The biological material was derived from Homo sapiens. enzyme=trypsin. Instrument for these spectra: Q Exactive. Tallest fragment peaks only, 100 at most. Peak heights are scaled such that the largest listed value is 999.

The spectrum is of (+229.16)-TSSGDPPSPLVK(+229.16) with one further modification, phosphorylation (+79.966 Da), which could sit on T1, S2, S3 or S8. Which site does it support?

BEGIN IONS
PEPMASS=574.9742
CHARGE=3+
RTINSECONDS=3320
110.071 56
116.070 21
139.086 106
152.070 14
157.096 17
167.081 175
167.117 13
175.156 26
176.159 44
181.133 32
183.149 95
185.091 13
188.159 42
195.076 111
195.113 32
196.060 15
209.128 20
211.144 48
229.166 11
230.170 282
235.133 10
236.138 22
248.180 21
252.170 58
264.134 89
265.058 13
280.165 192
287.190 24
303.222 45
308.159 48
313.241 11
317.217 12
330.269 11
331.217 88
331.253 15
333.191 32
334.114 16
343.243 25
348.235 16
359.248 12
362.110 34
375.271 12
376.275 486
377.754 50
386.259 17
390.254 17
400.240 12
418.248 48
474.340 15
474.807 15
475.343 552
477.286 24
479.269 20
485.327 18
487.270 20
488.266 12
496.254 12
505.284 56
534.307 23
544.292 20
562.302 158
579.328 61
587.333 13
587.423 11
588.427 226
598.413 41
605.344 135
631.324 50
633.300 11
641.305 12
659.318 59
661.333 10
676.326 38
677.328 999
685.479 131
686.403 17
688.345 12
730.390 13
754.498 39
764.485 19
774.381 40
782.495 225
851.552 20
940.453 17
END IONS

So it is S8: (+229.16)-TSSGDPPS(+79.97)PLVK(+229.16). On the basis of b3 at 505.284, b4 at 562.302 and b5 at 677.328, the site that fits is S8, not S3. Ion(s) b3 at 505.284, b4 at 562.302 and b5 at 677.328: match for S8, no match for S2. The signal assigned to b1 at 331.217, b4 at 562.302 and b5 at 677.328 is compatible with S8 and not with T1.

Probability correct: 99%
Annotation: 677.328 [b5], 475.343 [y2], 376.275 [y1], 230.170 [intact tag], 588.427 [y3], 562.302 [b4], 685.479 [y4], 183.149 [internal PL-CO], 331.217 [b1], 659.318 [b5-H2O], 505.284 [b3], 377.754 [y5-H3PO4^2], 418.248 [b2], 211.144 [internal PL], 303.222 [a1], 774.381 [b6], 754.498 [y5-H3PO4], 362.110 [internal PPS(+79.97)], 195.113 [internal PP], 343.243 [y4^2], 477.286 [a3], 534.307 [a4], 544.292 [b4-H2O], 487.270 [b3-H2O], 851.552 [y6-H3PO4], 940.453 [b8-H3PO4], 390.254 [a2], 474.807 [y7-H3PO4^2], 265.058 [internal PS(+79.97)], 167.117 [internal PP-CO], 359.248 [y1-NH3], 400.240 [b2-H2O]